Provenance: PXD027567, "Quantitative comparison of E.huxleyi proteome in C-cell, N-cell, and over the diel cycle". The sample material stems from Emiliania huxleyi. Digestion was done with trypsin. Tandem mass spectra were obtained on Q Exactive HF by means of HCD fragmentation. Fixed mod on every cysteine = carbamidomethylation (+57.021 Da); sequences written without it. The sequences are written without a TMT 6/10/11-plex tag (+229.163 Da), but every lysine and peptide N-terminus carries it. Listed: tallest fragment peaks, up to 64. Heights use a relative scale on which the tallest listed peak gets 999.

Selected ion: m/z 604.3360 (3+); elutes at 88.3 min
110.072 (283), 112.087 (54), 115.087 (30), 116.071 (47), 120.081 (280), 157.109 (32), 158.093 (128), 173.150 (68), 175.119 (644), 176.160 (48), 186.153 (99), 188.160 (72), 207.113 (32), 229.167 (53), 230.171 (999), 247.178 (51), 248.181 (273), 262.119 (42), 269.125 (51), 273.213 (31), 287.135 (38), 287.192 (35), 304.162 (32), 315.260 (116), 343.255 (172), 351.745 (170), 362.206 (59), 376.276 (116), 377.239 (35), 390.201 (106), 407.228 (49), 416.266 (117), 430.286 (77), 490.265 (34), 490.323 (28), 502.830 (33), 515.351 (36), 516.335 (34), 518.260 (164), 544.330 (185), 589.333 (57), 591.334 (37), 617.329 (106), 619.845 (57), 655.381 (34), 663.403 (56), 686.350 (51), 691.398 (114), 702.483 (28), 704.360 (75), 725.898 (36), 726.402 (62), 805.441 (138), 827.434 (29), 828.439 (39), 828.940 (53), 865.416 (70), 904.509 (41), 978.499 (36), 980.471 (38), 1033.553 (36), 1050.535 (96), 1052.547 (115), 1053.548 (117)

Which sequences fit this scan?
CQVSFEEGLKR (99%)

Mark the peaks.
y1 = 175.119 | y4 = 702.483 | y4^2 = 351.745 | y5^2 = 416.266 | b1 = 390.201 | b2 = 518.260 | b3 = 617.329 | b4 = 704.360 | b6 = 980.471 | y1-H2O = 157.109 | y1-NH3 = 158.093 | y2-NH3 = 515.351 | b4-H2O = 686.350 | a1 = 362.206 | a2 = 490.265 | a3 = 589.333 | Imm-R-NH3 = 112.087 | Imm-F = 120.081 | intact tag = 230.171

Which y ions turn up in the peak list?
y1, y4 and y5.

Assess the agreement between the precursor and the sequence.
Calc. m/z 604.3344, error +2.7 ppm.

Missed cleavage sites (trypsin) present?
The sequence shows 1: after K10.

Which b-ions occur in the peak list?
b1, b2, b3, b4 and b6.